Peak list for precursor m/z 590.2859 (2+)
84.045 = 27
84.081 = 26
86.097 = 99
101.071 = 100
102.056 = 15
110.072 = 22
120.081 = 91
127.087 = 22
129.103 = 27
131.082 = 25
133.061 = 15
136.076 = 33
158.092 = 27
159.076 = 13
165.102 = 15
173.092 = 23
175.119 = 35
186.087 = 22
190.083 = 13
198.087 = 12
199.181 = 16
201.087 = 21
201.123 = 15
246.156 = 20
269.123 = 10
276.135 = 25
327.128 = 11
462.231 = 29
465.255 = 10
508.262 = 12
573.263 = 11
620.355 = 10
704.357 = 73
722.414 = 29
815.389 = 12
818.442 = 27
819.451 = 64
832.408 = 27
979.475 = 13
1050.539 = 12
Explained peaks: 175.119 (y1 +R); 246.156 (y2 +A); 462.231 (y4 +SE); 704.357 (y6 +LE); 832.408 (y7 +Q); 979.475 (y8 +F); 201.087 (b2 +EA); 158.092 (y1-NH3); 573.263 (y5-H2O); 815.389 (y7-NH3); 102.056 (a1); 173.092 (a2); 276.135 (int(FQ)); 84.045 (E-H2O immonium); 86.097 (L/I immonium); 101.071 (Q immonium); 120.081 (F immonium)
Rank 1: EAFQLESEAR
Est. probability: 99%
PTMs: none
Elemental formula: C50H78N14O19
Calculated monoisotopic mass: 1178.5568 Da
Species: Pseudomonas aeruginosa
Observed mass: 1178.557 Da
Stretches of unproven order: E1-A2, L5-E6, S7-E8

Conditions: Sampled organism(s): Pseudomonas aeruginosa BWHPSA046. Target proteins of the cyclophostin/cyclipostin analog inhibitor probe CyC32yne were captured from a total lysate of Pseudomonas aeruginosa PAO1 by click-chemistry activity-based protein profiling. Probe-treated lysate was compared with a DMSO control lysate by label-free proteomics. The digest was prepared with trypsin. Spectrometer: Q Exactive Plus. Multiply charged fragments may be listed at their singly charged m/z, since the data were charge-deconvoluted.